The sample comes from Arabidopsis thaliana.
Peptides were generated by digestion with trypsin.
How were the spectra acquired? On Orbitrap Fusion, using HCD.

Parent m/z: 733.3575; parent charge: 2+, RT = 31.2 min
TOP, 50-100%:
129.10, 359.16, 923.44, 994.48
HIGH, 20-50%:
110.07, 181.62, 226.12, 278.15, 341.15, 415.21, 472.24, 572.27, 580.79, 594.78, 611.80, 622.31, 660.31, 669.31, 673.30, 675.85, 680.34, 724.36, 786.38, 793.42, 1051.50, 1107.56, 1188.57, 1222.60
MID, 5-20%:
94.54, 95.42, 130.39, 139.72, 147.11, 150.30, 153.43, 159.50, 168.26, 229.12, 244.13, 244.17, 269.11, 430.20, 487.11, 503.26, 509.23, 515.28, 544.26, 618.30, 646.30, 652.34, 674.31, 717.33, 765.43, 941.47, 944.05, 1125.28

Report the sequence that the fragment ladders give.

Precursor (2+) at m/z 733.3575: neutral mass 1464.700 Da.

Reading the y ions from the C-terminus, with water plus a proton (19.018) as the start:
y1 147.11: +128.09 = K
y2 278.15: +131.04 = M
y3 415.21: +137.06 = H
y4 544.26: +129.05 = E
y5 673.30: +129.04 = E
y6 786.38: +113.08 = L/I
y7 923.44: +137.06 = H
y8 994.48: +71.04 = A
y9 1107.56: +113.08 = L/I
y10 1222.60: +115.04 = D
Spacing between the final y ion and MH+: 243.11 = a gap (could be D + K, or G + W, in either order)

Starting from a proton (1.007), the b series reads from the N-terminus:
b2 244.13: +243.12 = a gap (could be D + K, or R + S, in either order)
b3 359.16: +115.03 = D
b4 472.24: +113.08 = L/I
b6 680.34: +208.10 = a gap (could be A + H, in either order)
b7 793.42: +113.08 = L/I
b9 1051.50: +258.08 = a mass that would fit E + E
b10 1188.57: +137.07 = H
The gap from the last b ion to the whole peptide (MH+, less water) is 259.13, which corresponds to a gap (could be C + R, or K + M, in either order)

That gives <gap 243.12>DLAHLEEHMK; these steps do not settle the rest. Read L as L or I.

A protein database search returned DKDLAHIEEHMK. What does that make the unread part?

243.12 = DK (calculated 243.122)
Peptide mass: 1464.703 Da (calculated).

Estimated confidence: secure
Matched peaks: 923.44 (y7), 994.48 (y8), 129.10 (y1-H2O), 359.16 (b3), 594.78 (b10^2), 675.85 (y11^2), 673.30 (y5), 278.15 (y2), 786.38 (y6), 724.36 (p-H2O^2), 680.34 (b6), 1222.60 (y10), 793.42 (b7), 110.07 (H immonium), 415.21 (y3), 660.31 (b11^2), 472.24 (b4), 1051.50 (b9), 341.15 (b3-H2O), 1188.57 (b10), 611.80 (y10^2), 1107.56 (y9), 226.12 (b2-H2O), 147.11 (y1), 544.26 (y4), 509.23 (HIEE internal), 244.13 (b2), 269.11 (HM internal), 765.43 (a7)